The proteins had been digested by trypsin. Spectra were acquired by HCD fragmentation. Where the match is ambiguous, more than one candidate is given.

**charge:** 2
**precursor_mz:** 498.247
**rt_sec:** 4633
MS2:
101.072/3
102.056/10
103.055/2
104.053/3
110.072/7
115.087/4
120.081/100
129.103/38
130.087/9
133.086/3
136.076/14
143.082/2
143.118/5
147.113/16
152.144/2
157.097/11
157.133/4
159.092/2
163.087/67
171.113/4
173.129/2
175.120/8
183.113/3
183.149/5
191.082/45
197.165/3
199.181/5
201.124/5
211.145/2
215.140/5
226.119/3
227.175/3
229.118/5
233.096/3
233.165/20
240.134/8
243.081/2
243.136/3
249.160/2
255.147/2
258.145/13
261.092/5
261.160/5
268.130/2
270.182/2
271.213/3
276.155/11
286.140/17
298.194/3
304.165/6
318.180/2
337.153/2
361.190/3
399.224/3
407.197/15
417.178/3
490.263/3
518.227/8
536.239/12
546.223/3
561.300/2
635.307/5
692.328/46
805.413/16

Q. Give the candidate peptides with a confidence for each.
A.
1. [+43.0058]-FLGVEMEK - secure, 99%

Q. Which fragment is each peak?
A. 102.056 Imm-E, 104.053 Imm-M, 120.081 Imm-F, 129.103 y1-H2O, 130.087 y1-NH3, 143.118 internal LG-CO, 147.113 y1, 157.097 internal GV, 163.087 a1, 171.113 internal LG, 191.082 b1, 201.124 internal VE-CO, 229.118 internal VE, 233.096 internal EM-CO, 243.081 internal EM-H2O, 258.145 y2-H2O, 261.092 internal EM, 268.130 internal GVE-H2O, 270.182 internal LGV, 276.155 y2, 286.140 internal GVE, 304.165 b2, 361.190 b3, 399.224 internal LGVE, 407.197 y3, 417.178 internal GVEM, 518.227 y4-H2O, 536.239 y4, 635.307 y5, 692.328 y6, 805.413 y7

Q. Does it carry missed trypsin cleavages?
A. Zero.

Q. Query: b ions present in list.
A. b1, b2 and b3.

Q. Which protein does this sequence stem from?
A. Ras GTPase-activating-like protein IQGAP2 (IQGAP2, Q13576), residues 1525 to 1532.

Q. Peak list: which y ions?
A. y1, y2, y3, y4, y5, y6 and y7.